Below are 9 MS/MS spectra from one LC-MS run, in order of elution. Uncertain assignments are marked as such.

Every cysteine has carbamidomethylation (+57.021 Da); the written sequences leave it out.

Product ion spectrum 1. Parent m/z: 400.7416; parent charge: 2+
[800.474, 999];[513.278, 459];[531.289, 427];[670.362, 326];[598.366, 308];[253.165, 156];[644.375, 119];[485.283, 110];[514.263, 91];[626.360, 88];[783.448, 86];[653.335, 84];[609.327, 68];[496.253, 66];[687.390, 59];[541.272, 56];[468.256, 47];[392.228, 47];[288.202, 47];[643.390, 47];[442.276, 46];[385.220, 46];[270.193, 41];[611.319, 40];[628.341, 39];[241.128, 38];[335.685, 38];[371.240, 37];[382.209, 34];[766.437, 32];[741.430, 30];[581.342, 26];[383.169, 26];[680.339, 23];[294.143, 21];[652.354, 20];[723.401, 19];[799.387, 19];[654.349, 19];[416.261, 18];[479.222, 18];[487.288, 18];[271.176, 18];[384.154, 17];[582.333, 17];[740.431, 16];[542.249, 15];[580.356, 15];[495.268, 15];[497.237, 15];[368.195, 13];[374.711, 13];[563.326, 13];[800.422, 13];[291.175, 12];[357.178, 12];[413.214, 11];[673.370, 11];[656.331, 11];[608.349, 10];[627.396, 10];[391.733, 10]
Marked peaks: y2 = 288.202, y5 = 531.289, y6 = 687.390, b2 = 270.193, b5 = 513.278, b6 = 626.360, y2-NH3 = 271.176, y3-H2O = 385.220, y5-NH3 = 514.263, y6-NH3 = 670.362, y6-NH3 2+ = 335.685, b2-NH3 = 253.165, b5-H2O = 495.268, b5-NH3 = 496.253, b6-H2O = 608.349, a5 = 485.283, a6 = 598.366, precursor-H2O 2+ = 391.733, precursor-NH3 2+ = 392.228, precursor = 800.474, int GADL = 357.178
Best match: LRGADLR - 60%

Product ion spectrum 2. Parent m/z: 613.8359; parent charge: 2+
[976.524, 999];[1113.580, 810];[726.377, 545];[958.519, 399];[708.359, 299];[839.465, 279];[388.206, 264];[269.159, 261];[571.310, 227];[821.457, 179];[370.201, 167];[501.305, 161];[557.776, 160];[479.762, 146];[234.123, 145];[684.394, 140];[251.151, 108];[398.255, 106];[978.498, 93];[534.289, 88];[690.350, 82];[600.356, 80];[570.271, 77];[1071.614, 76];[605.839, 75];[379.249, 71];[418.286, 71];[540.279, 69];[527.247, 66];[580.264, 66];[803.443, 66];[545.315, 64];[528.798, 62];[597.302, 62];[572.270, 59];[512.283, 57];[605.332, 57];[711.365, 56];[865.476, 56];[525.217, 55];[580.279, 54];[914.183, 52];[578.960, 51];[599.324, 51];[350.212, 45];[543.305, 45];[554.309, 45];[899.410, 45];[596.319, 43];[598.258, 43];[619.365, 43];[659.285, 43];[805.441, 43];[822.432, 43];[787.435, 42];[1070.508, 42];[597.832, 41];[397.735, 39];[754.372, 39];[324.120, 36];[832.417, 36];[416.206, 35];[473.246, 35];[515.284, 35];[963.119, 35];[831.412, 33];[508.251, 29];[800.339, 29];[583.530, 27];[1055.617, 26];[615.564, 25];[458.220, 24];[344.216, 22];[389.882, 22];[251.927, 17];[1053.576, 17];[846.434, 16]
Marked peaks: nothing assigned
Best match: not identified

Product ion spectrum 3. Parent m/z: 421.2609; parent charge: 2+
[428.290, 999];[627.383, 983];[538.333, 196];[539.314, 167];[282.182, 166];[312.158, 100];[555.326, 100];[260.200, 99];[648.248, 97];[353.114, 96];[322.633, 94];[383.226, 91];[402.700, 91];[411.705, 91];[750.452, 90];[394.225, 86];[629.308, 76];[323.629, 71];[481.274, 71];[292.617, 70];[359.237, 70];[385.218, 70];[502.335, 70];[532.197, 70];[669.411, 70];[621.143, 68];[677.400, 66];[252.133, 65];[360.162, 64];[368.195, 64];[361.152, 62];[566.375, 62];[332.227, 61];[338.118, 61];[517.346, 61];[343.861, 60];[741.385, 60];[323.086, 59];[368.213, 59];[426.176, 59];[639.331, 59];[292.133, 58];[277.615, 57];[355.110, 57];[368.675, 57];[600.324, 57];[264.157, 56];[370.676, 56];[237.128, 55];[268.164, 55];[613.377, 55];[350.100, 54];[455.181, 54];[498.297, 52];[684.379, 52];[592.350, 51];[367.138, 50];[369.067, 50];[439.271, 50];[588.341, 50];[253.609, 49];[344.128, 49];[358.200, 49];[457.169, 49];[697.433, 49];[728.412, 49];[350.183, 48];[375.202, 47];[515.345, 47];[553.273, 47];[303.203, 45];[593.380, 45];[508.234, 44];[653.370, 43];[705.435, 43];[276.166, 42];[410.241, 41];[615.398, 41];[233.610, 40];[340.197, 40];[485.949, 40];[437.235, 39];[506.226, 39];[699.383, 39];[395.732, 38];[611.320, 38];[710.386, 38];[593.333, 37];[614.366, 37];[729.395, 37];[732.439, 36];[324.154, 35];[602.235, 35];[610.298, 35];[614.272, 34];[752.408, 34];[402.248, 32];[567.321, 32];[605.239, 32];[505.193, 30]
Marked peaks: nothing assigned
Best match: no confident match

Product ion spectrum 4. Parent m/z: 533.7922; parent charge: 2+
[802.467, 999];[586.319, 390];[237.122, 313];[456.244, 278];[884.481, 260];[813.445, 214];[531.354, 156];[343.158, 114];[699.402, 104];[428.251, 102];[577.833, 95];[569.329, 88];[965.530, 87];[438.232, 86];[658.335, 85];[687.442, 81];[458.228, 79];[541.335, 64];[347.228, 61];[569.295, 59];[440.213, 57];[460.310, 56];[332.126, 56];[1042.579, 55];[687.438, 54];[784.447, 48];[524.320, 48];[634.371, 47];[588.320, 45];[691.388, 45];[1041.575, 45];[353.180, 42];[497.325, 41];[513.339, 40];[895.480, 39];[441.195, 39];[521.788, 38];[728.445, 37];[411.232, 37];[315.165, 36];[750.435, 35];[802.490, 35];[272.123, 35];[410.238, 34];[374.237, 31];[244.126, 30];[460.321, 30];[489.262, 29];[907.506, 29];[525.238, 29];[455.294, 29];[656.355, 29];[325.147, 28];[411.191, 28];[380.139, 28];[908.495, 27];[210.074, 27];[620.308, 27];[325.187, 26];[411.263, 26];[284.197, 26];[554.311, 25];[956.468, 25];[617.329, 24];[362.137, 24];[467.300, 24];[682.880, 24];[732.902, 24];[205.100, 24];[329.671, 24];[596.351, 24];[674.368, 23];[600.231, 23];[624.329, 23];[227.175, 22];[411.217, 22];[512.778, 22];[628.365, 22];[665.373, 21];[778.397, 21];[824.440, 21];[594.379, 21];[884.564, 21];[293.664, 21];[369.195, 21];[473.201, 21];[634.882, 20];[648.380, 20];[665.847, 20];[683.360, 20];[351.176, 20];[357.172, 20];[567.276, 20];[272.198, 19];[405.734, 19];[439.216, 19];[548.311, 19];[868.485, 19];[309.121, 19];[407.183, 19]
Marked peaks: nothing assigned
Best match: unassigned

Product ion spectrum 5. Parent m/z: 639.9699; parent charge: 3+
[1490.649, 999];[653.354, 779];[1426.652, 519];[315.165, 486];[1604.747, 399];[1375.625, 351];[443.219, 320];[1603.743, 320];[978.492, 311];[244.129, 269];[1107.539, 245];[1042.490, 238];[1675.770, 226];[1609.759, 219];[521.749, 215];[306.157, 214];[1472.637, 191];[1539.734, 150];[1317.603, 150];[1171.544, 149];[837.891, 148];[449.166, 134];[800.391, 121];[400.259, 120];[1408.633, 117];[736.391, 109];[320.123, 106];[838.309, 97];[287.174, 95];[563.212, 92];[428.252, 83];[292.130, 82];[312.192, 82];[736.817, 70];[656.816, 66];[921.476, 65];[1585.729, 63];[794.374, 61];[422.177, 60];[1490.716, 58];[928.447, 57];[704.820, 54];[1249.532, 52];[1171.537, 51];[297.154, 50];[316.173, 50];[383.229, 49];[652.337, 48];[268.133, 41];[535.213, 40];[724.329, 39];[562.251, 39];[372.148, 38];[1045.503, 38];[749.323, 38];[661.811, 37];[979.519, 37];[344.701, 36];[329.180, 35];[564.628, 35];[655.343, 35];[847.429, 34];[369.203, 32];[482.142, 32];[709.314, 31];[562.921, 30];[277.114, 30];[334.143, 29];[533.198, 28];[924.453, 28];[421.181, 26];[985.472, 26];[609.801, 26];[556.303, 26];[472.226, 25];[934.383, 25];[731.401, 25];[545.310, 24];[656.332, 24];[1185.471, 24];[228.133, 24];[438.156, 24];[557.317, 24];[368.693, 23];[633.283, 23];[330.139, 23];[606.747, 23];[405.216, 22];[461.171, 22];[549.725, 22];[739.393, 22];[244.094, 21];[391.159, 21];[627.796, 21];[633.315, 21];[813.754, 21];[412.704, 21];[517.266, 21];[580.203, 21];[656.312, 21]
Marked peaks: nothing assigned
Best match: none found
Part of the spectrum fits: SGVAINGFEGGQM(+15.99)PLHMR, 3+, precursor 639.64. Ions: b3 = 244.129, y2 = 306.157, b4 = 315.165, b5 = 428.252, y3 = 443.219, y4 = 556.303, y5 = 653.354, y6 = 800.391, y7 = 928.447, y8 = 985.472, y9 = 1042.490, y10 = 1171.537, y12 = 1375.625

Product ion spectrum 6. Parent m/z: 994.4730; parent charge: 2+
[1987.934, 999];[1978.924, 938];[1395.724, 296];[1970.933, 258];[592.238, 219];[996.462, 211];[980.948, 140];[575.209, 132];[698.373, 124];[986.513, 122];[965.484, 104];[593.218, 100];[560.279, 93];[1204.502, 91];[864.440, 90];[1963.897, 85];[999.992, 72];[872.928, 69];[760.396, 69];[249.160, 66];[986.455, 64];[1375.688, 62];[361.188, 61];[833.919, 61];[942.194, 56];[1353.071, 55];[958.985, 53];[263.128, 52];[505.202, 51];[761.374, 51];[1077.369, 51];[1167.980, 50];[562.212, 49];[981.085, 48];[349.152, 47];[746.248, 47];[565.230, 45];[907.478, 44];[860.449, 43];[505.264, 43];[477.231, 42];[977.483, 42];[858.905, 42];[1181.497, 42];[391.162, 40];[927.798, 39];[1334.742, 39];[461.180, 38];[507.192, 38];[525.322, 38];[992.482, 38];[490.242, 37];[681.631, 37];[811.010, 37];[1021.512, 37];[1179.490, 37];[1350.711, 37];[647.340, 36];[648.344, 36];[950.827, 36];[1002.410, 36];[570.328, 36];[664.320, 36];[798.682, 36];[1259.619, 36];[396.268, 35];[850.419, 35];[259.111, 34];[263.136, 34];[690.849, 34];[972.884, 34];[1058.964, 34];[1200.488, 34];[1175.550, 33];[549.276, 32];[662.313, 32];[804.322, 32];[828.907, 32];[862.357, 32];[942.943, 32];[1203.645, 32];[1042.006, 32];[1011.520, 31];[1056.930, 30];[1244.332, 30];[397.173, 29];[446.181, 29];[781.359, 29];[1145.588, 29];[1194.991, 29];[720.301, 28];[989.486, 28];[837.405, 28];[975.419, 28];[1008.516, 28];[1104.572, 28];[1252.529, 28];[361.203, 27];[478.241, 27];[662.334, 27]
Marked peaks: nothing assigned
Best match: no peptide assigned

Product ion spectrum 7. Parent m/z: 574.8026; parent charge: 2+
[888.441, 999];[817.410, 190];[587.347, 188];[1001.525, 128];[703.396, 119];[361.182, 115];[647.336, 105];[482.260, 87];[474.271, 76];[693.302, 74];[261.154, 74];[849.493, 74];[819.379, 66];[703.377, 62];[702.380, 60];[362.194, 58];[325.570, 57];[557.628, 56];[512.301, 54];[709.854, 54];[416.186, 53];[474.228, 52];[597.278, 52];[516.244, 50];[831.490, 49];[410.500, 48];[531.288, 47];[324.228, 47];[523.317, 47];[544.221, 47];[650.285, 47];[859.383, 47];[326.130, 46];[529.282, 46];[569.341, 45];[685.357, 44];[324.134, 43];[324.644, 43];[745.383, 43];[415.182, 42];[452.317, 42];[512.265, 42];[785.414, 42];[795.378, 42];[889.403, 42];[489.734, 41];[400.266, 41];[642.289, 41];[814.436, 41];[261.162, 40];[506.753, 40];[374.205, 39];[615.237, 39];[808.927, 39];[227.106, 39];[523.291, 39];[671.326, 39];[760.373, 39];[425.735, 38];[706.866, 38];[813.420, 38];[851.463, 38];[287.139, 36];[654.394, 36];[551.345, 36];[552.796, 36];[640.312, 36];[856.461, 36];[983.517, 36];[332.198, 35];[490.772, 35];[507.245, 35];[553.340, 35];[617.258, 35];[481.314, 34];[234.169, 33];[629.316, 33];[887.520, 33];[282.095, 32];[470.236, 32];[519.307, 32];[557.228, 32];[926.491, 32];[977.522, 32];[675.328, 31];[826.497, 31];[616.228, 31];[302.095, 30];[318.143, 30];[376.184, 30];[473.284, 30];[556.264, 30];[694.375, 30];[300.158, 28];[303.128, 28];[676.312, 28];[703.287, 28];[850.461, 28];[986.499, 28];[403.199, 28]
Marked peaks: nothing assigned
Best match: unassigned

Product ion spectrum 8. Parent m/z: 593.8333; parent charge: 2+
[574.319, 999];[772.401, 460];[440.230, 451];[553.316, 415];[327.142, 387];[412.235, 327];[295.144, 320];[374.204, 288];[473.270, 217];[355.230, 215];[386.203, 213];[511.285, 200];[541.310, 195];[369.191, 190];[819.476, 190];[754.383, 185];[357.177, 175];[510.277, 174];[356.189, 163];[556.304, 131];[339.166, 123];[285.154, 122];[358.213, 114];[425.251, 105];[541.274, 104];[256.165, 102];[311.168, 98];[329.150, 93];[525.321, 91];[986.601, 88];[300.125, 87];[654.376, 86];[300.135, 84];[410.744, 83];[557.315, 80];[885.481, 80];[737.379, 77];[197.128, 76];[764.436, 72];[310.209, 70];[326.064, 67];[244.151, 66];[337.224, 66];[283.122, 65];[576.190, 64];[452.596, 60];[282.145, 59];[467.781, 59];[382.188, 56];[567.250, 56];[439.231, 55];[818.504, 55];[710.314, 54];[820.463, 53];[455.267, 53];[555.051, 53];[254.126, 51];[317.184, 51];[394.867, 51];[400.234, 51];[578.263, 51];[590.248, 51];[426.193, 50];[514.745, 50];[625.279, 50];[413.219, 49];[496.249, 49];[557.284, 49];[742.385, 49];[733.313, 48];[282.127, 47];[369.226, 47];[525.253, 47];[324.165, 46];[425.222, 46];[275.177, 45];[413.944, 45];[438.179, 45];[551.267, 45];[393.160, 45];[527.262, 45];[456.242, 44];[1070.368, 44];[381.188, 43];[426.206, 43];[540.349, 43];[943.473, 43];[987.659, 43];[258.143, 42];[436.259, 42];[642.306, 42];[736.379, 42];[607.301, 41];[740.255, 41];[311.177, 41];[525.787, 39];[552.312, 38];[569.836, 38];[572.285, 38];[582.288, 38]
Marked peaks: nothing assigned
Best match: not identified

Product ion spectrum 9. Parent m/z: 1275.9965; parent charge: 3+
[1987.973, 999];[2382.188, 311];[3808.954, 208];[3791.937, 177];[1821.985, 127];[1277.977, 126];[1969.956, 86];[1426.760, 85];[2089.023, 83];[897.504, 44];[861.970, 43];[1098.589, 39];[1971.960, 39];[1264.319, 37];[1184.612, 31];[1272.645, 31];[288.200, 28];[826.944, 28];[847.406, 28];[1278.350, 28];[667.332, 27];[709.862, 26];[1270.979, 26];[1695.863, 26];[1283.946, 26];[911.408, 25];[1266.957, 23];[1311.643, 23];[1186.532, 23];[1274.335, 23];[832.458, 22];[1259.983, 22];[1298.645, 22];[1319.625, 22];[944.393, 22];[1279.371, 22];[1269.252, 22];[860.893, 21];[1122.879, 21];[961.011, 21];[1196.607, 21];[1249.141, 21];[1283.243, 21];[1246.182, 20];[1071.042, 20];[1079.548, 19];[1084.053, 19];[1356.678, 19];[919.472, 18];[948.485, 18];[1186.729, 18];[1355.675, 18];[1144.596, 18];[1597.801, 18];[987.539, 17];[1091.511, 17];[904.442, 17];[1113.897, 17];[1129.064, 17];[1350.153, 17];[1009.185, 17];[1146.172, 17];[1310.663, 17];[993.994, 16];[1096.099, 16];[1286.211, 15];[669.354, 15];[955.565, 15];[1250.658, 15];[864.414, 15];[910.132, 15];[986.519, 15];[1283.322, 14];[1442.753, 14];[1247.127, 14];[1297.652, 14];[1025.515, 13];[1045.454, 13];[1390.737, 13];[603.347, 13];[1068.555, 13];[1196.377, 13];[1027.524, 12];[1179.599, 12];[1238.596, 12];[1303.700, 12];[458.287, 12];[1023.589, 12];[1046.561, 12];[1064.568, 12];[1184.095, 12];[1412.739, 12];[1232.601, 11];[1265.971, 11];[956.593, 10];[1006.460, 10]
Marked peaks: nothing assigned
Best match: none found

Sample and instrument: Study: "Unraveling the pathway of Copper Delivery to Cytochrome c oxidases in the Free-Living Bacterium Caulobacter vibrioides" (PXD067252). The sample material stems from Caulobacter vibrioides NA1000. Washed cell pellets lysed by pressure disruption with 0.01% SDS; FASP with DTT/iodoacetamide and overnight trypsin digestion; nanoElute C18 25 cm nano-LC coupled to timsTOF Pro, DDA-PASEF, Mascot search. Conditions of this sample: strain: NA1000; material: whole cells. Enzymatic digestion was performed using trypsin. The data come from timsTOF Pro.